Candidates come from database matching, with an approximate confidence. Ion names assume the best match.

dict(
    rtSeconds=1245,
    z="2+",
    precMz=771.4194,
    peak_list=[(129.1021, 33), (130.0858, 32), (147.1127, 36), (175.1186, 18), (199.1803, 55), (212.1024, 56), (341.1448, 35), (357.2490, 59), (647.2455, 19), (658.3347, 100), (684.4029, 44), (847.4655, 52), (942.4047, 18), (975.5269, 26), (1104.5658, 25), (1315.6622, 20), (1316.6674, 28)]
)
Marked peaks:
- y12++, 658.3347
- y3, 357.2490
- PN internal, 212.1024
- a2, 199.1803
- y8, 847.4655
- y7, 684.4029
- y1, 147.1127
- PNE internal, 341.1448
- y1-H2O, 129.1021
- y1-NH3, 130.0858
- y12 isotope, 1316.6674
- y9, 975.5269
- y10, 1104.5658
- y12, 1315.6622
What it could be:
1. LLPNEQYGAAQPIK, probability 0.99
PTMs: none | Molecular formula: C70H112N18O21 | Calculated mass: 1540.8249 Da | Mass error: -0.5 ppm | Share of listed intensity explained: 92% | Cleavages seen: 7 of 13 | Measured neutral mass: 1540.824 Da | Residues whose order the peaks leave open: P3-N4, G8-Q11, P12-I13

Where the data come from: Sample details: material: biological traces on historical clothing; extract: SDS-PAGE single band, trypsin digest. Proteolytic enzyme: trypsin. The instrument in this experiment was Orbitrap Astral.